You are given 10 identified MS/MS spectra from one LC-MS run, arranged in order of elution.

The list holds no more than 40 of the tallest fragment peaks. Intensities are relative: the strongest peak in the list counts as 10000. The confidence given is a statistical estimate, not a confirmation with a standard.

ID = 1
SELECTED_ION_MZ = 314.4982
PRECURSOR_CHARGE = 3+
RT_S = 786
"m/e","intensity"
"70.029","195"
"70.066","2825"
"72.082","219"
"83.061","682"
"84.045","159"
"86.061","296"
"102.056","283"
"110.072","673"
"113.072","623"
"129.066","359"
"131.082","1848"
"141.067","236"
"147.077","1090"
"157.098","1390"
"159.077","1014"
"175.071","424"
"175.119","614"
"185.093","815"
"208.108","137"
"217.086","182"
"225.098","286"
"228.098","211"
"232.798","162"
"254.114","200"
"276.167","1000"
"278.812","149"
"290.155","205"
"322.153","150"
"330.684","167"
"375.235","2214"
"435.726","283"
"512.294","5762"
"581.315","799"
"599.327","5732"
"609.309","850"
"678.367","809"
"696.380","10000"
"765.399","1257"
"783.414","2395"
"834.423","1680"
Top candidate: ASSPSHVTR
Probability correct: 99%
Explained peaks: y1 at 175.12, y2 at 276.17, y3 at 375.24, y4 at 512.29, y5 at 599.33, y6 at 696.38, y6+++ at 232.80, y7 at 783.41, y8++ at 435.73, b2 at 159.08, y5-H2O at 581.32, y6-H2O at 678.37, y7-H2O at 765.40, b2-H2O at 141.07, b3-H2O at 228.10, a2 at 131.08, internal-SS-CO at 147.08, internal-SP-CO at 157.10, internal-SS at 175.07, internal-SP at 185.09, internal-SH at 225.10, internal-PSH at 322.15, imm(P) at 70.07, imm(V) at 72.08, imm(H) at 110.07

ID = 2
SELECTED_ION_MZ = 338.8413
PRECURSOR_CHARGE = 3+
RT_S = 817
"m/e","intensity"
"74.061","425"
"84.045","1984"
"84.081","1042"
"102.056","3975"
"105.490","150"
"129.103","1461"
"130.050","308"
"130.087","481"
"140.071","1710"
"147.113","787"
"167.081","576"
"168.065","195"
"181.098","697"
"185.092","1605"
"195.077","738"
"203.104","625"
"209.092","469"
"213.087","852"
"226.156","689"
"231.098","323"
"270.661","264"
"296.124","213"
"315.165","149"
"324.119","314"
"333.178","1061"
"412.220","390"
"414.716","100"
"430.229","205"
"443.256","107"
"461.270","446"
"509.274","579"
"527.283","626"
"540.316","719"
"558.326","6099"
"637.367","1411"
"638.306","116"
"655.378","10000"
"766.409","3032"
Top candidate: ETEPPKGEK
Probability correct: 99%
Explained peaks: y1 at 147.11, y1++ at 74.06, y3 at 333.18, y4 at 461.27, y5 at 558.33, y6 at 655.38, b2 at 231.10, y1-H2O at 129.10, y1-NH3 at 130.09, y3-H2O at 315.17, y5-H2O at 540.32, y5-H2O++ at 270.66, y6-H2O at 637.37, y7-H2O at 766.41, b2-H2O at 213.09, a1 at 102.06, a2 at 203.10, internal-PK at 226.16, internal-PKGE at 412.22, internal-PPKGE at 509.27, imm(E-H2O) at 84.05, imm(K-NH3) at 84.08

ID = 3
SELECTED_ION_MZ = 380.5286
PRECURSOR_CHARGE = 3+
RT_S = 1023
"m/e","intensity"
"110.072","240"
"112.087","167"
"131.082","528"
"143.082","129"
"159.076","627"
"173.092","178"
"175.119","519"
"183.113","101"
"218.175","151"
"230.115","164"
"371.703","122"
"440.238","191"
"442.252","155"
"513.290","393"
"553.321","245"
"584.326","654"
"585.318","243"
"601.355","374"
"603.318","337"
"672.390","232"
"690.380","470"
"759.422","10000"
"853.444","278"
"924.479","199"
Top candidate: NTAYHLHQR
Probability correct: 90%
Explained peaks: y1 at 175.12, y3 at 440.24, y4 at 553.32, y5 at 690.38, y6 at 853.44, y7 at 924.48, imm(H) at 110.07, imm(R-NH3) at 112.09

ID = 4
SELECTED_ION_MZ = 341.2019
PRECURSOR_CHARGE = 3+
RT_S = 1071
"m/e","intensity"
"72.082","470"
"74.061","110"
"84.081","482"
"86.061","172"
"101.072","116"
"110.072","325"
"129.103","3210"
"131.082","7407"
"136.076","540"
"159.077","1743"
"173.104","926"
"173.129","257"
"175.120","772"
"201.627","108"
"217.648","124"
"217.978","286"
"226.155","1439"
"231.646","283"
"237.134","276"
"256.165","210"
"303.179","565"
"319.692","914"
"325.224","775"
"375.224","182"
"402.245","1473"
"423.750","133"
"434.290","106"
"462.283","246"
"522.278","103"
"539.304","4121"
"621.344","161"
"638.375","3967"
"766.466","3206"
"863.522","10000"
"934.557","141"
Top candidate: SAPKVHVQR
Probability correct: 99%
Explained peaks: y1 at 175.12, y2 at 303.18, y3 at 402.25, y3++ at 201.63, y4 at 539.30, y5 at 638.38, y5++ at 319.69, y6 at 766.47, y7 at 863.52, y8 at 934.56, b2 at 159.08, y4-NH3 at 522.28, y5-NH3 at 621.34, y6-NH3++ at 375.22, y7-NH3++ at 423.75, a2 at 131.08, internal-PK at 226.16, internal-VH at 237.13, internal-PKV at 325.22, internal-PKVH at 462.28, imm(V) at 72.08, imm(K-NH3) at 84.08, imm(Q) at 101.07, imm(H) at 110.07

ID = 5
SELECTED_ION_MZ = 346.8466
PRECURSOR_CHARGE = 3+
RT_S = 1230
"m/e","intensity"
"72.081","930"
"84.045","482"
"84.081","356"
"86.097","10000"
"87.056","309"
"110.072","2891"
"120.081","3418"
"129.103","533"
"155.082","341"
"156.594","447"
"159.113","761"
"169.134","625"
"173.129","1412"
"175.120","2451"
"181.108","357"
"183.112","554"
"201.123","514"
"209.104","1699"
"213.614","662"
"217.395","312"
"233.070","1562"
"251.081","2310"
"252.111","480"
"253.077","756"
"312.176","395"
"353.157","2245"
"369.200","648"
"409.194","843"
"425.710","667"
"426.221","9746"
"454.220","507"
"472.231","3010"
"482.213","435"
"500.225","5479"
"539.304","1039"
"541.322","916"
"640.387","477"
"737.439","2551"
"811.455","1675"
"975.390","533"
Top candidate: HASGFIGGHR
Probability correct: 99%
Explained peaks: y1 at 175.12, y2 at 312.18, y2++ at 156.59, y3 at 369.20, y4 at 426.22, y4++ at 213.61, y5 at 539.30, b2 at 209.10, b4 at 353.16, b5 at 500.23, y4-NH3 at 409.19, b5-H2O at 482.21, a2 at 181.11, a5 at 472.23, internal-GGH at 252.11, imm(L/I) at 86.10, imm(H) at 110.07, imm(F) at 120.08

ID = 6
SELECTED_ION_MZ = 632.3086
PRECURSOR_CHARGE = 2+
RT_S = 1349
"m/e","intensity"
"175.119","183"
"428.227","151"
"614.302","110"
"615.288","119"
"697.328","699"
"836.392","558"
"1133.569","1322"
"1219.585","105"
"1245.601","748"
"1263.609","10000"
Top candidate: EAARPGDAGTYR
Probability correct: 90%
Explained peaks: y1 at 175.12, y8 at 836.39, b4 at 428.23, b7 at 697.33, precursor at 1263.61

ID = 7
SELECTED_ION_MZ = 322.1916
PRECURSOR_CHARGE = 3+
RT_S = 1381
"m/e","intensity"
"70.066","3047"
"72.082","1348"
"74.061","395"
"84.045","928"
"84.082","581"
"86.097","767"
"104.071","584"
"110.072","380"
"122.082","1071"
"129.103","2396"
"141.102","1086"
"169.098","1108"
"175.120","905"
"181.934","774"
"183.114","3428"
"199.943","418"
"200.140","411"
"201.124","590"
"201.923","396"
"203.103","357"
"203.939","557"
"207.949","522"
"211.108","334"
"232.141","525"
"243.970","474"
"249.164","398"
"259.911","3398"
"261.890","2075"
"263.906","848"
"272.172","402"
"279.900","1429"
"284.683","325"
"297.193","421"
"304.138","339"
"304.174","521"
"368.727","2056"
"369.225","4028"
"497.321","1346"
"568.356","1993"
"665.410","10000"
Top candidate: EVAPAKPPR
Probability correct: 99%
Explained peaks: y1 at 175.12, y2 at 272.17, y3 at 369.23, y4 at 497.32, y4++ at 249.16, y5 at 568.36, y5++ at 284.68, y6 at 665.41, y7++ at 368.73, b2-H2O at 211.11, a2 at 201.12, internal-AP-CO at 141.10, internal-AP at 169.10, internal-AK at 200.14, internal-PAK at 297.19, imm(P) at 70.07, imm(V) at 72.08, imm(E-H2O) at 84.05, imm(K-NH3) at 84.08

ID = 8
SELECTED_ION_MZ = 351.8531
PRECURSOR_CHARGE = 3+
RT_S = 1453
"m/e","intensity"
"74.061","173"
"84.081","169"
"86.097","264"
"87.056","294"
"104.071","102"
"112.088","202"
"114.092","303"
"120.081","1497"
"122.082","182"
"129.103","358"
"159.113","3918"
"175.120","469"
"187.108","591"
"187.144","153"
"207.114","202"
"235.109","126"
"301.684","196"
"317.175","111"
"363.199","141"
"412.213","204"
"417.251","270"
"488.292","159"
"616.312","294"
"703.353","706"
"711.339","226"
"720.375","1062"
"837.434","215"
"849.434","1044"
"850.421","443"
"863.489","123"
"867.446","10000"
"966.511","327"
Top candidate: SVFSNRTSR
Probability correct: 99%
Explained peaks: y1 at 175.12, y3 at 363.20, y5++ at 317.18, y6 at 720.38, y7 at 867.45, y8 at 966.51, b2 at 187.11, y5-NH3 at 616.31, y6-NH3 at 703.35, y7-H2O at 849.43, y7-NH3 at 850.42, a2 at 159.11, internal-FS-CO at 207.11, internal-FS at 235.11, imm(T) at 74.06, imm(N) at 87.06, imm(R-NH3) at 112.09, imm(F) at 120.08

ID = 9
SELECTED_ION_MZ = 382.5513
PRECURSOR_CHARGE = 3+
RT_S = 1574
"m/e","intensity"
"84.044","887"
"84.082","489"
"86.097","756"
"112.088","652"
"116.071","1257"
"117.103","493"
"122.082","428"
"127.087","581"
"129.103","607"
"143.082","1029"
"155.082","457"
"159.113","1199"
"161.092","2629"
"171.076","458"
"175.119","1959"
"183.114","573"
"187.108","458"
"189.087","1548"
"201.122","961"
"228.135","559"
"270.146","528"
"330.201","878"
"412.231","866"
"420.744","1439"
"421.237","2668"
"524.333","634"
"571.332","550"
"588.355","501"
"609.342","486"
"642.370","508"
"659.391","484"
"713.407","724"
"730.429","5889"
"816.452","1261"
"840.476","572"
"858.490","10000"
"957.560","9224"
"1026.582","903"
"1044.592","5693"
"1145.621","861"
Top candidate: TSVQAASGIRR
Probability correct: 99%
Explained peaks: y1 at 175.12, y5 at 588.36, y6 at 659.39, y6++ at 330.20, y7 at 730.43, y8 at 858.49, y9 at 957.56, y10 at 1044.59, b2 at 189.09, y5-NH3 at 571.33, y6-NH3 at 642.37, y7-NH3 at 713.41, y8-H2O at 840.48, y8-H2O++ at 420.74, y8-NH3++ at 421.24, y10-H2O at 1026.58, b2-H2O at 171.08, b3-H2O at 270.15, a2 at 161.09, internal-AA at 143.08, internal-SV-CO at 159.11, internal-SV at 187.11, internal-VQ at 228.14, imm(Q-NH3) at 84.04, imm(L/I) at 86.10, imm(R-NH3) at 112.09

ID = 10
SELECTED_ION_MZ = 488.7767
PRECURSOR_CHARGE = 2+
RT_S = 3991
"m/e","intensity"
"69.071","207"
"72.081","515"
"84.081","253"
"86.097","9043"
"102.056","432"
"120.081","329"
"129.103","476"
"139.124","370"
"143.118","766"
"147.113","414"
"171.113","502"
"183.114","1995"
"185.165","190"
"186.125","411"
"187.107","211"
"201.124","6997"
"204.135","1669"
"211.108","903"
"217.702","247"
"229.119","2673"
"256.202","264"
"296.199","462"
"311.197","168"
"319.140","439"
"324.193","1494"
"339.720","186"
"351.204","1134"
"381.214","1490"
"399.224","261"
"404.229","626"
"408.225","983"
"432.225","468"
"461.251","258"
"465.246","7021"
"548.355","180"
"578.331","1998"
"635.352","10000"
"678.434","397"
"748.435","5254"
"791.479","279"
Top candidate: EVIGIGGFGK
Probability correct: 99%
Explained peaks: y1 at 147.11, y2 at 204.14, y3 at 351.20, y4 at 408.23, y5 at 465.25, y6 at 578.33, y7 at 635.35, y8 at 748.44, b2 at 229.12, b4 at 399.22, y1-H2O at 129.10, y2-H2O at 186.13, y2-NH3 at 187.11, b2-H2O at 211.11, b3-H2O at 324.19, b4-H2O at 381.21, a1 at 102.06, a2 at 201.12, internal-IG-CO at 143.12, internal-IG at 171.11, internal-GGFG at 319.14, imm(V) at 72.08, imm(K-NH3) at 84.08, imm(L/I) at 86.10, imm(F) at 120.08

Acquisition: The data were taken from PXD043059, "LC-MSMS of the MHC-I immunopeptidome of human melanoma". The origin of the sample is Homo sapiens. The peptides went into the measurement without being digested by a protease. Mass spectrometer: orbitrap.